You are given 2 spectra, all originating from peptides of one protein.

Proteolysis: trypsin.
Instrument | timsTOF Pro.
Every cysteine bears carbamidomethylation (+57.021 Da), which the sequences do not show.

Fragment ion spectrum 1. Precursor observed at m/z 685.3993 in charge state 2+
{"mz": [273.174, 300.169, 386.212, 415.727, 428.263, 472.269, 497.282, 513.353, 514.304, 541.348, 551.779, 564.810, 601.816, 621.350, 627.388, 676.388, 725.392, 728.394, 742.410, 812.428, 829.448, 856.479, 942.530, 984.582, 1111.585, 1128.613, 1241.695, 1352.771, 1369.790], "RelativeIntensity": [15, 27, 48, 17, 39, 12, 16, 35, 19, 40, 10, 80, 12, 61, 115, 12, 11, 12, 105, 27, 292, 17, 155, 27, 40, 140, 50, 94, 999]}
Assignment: KLWISDLKPNR
Confidence: high
Matched peaks:
300.169,LW internal
386.212,y3+
428.263,b3+
497.282,y4-NH3+
513.353,a4+
514.304,y4+
541.348,b4+
564.810,y9++
621.350,y10++
627.388,y5+
676.388,precursor-H2O++
725.392,b6-H2O+
742.410,y6+
812.428,y7-NH3+
829.448,y7+
856.479,b7+
942.530,y8+
984.582,b8+
1111.585,y9-NH3+
1128.613,y9+
1241.695,y10+
1369.790,precursor+

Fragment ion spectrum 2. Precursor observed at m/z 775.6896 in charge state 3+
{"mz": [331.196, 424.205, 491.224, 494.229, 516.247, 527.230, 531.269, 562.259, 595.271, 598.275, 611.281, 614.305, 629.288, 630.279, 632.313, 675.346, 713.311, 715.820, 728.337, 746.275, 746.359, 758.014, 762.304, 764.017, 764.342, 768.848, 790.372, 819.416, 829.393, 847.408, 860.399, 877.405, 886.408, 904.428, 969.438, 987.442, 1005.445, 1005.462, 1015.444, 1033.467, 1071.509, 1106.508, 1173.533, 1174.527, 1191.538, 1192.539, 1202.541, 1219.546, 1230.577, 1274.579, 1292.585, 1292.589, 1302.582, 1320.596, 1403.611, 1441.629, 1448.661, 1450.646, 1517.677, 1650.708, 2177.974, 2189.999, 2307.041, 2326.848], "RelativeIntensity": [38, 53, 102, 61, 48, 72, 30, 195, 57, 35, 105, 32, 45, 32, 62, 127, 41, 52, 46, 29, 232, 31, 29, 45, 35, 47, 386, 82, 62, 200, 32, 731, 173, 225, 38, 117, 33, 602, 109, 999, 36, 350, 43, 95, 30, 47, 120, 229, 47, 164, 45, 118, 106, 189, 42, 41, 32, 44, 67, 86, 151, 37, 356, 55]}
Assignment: RITCTNTGEWTQSDLACSPK
Confidence: high
Matched peaks:
331.196,y3+
424.205,b7++
491.224,y4+
494.229,y9-H2O++
531.269,b4+
562.259,y5+
614.305,b5-H2O+
632.313,b5+
675.346,y6+
715.820,b12-H2O++
746.359,b6+
790.372,y7+
829.393,b7-H2O+
847.408,b7+
877.405,y8+
886.408,b8-H2O+
904.428,b8+
987.442,y9-H2O+
1005.462,y9+
1033.467,b9+
1106.508,y10+
1219.546,b10+
1274.579,y11-H2O+
1292.589,y11+
1302.582,b11-H2O+
1320.596,b11+
1403.611,y12-H2O+
1448.661,b12+
1517.677,b13-H2O+
1650.708,b14+

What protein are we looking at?
Beta-2-glycoprotein 1 (LOC116043043, A0A8C9YAD3, Sander lucioperca).

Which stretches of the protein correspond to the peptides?
RITCTNTGEWTQSDLACSPK (66-85), KLWISDLKPNR (281-291).

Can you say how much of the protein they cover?
Coverage 8% (31/365 residues).